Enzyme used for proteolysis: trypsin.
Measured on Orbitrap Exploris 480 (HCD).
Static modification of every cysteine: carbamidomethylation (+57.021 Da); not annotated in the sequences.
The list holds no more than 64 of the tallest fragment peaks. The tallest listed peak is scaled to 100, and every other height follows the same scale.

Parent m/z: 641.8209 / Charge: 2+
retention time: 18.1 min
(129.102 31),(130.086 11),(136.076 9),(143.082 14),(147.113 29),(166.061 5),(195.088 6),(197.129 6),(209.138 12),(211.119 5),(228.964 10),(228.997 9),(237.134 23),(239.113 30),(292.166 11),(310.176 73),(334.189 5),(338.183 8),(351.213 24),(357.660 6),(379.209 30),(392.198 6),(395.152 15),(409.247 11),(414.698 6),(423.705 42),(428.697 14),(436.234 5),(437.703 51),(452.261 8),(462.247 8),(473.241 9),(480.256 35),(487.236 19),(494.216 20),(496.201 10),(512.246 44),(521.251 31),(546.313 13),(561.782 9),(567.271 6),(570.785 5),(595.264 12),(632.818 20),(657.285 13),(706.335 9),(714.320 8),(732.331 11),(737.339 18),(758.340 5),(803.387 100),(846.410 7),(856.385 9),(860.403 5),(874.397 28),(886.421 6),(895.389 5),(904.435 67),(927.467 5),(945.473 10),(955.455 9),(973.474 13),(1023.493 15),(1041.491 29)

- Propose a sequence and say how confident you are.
  * AAVHTPCHVYK: 99%

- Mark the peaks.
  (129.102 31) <y1-H2O>,(130.086 11) <y1-NH3>,(136.076 9) <imm Y>,(143.082 14) <b2>,(147.113 29) <y1>,(166.061 5) <?>,(195.088 6) <?>,(197.129 6) <?>,(209.138 12) <int. VH-CO>,(211.119 5) <int. HT-CO>,(228.964 10) <?>,(228.997 9) <?>,(237.134 23) <int. VH>,(239.113 30) <int. HT>,(292.166 11) <y2-H2O>,(310.176 73) <y2>,(334.189 5) <?>,(338.183 8) <int. VHT>,(351.213 24) <a4>,(357.660 6) <?>,(379.209 30) <b4>,(392.198 6) <?>,(395.152 15) <int. PCH>,(409.247 11) <y3>,(414.698 6) <?>,(423.705 42) <?>,(428.697 14) <b8-H2O++>,(436.234 5) <?>,(437.703 51) <b8++>,(452.261 8) <a5>,(462.247 8) <b5-H2O>,(473.241 9) <?>,(480.256 35) <b5>,(487.236 19) <b9++>,(494.216 20) <int. PCHV>,(496.201 10) <int. HTPC>,(512.246 44) <y8-H2O++>,(521.251 31) <y8++>,(546.313 13) <?>,(561.782 9) <y9-H2O++>,(567.271 6) <?>,(570.785 5) <y9++>,(595.264 12) <?>,(632.818 20) <precursor-H2O++>,(657.285 13) <int. PCHVY>,(706.335 9) <y5>,(714.320 8) <?>,(732.331 11) <?>,(737.339 18) <b7>,(758.340 5) <?>,(803.387 100) <y6>,(846.410 7) <a8>,(856.385 9) <b8-H2O>,(860.403 5) <?>,(874.397 28) <b8>,(886.421 6) <y7-H2O>,(895.389 5) <?>,(904.435 67) <y7>,(927.467 5) <?>,(945.473 10) <a9>,(955.455 9) <b9-H2O>,(973.474 13) <b9>,(1023.493 15) <y8-H2O>,(1041.491 29) <y8>

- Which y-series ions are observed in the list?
  y1, y2, y3, y5, y6, y7, y8 and y9.